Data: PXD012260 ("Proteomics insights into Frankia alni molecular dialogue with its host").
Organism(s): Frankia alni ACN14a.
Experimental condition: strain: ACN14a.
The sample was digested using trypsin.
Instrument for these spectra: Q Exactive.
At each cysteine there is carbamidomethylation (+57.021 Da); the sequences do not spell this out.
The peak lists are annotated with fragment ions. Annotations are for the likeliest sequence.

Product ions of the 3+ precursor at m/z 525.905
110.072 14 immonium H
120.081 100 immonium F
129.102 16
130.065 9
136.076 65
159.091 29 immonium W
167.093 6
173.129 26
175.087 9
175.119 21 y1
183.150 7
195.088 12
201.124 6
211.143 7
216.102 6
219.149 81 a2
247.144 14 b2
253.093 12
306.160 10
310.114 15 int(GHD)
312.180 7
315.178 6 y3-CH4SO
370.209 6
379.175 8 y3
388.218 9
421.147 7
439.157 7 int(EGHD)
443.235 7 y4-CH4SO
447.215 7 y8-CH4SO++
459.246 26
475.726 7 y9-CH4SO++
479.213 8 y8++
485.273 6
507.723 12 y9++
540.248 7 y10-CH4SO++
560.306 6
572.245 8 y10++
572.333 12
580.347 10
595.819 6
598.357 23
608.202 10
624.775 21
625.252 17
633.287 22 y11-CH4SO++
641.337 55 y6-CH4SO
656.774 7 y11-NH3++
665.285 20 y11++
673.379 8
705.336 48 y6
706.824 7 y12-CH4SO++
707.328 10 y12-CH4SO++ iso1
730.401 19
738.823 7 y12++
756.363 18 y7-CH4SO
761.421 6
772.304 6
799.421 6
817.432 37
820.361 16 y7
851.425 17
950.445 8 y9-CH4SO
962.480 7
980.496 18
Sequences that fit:
1. VFWEGHDPTQGM(+15.99)R (confident)
Chemical formula: C69H98N20O21S
Cleavages seen: 9 of 12
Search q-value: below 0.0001
Protein: Peptide methionine sulfoxide reductase MsrA (msrA, Q0RCK0)
Protein positions: 120-132
Taxon: Frankia alni
Order not shown by the fragments: P8-Q10, G11-M12
Another precursor seems to contribute: KTGTPLYSGTIFHR (3+), giving y2 312.180, b4 388.218, y3 459.246, b5 485.273, y4 572.333, b6 598.357, y5 673.379, y6 730.401, b7 761.421, y7 817.432, y8 980.496